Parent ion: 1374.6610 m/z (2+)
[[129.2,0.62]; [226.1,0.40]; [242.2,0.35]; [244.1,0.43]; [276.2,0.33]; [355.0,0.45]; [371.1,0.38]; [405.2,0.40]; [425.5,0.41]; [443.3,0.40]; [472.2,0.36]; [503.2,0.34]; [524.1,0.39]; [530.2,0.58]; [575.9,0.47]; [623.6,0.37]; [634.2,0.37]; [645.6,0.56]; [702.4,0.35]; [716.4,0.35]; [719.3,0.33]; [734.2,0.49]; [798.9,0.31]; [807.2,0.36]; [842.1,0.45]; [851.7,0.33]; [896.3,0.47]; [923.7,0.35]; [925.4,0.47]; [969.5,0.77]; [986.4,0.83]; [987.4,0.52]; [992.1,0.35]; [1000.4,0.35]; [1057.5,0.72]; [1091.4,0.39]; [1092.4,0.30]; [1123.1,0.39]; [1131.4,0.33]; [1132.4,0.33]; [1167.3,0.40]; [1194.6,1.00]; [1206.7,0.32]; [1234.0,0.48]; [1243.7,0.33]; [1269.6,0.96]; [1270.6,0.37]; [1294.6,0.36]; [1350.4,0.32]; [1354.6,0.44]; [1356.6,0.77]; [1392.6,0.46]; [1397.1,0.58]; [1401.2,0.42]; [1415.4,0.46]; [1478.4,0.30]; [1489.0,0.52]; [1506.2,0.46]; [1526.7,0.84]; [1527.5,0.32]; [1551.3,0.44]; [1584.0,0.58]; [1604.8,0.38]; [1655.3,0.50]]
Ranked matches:
- MVMPAWFDLMGLSPDAPEDEAGIKK (high)
Chemical formula: C123H190N28O37S3 | Matched intensity: 25% | Cleavages seen: 8 of 24 | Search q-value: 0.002 | Observed mass: 2747.307 Da | Residues whose order the peaks leave open: M1-A5, F7-L9, G11-L12, P14-D15, P17-K25
Fragment ions:
b5+	530.2
b6+	716.4
y9+	986.4
y9+ isotope	987.4
y10+	1057.5
b9+	1091.4
b9+ isotope	1092.4
y12+	1269.6
y12+ isotope	1270.6
y13+	1356.6
b12+	1392.6
y15+	1526.7
y15+ isotope	1527.5

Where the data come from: Sample source (organism): Xenopus laevis. Experimental condition: material: egg extract; extract: biotinylated H3.3 N-terminal tail peptide pull-down, streptavidin beads. The peptides come from proteins digested with trypsin. MS instrument: Orbitrap Fusion | fragmentation: HCD. The fragment scans are low resolution (about ±0.5 m/z).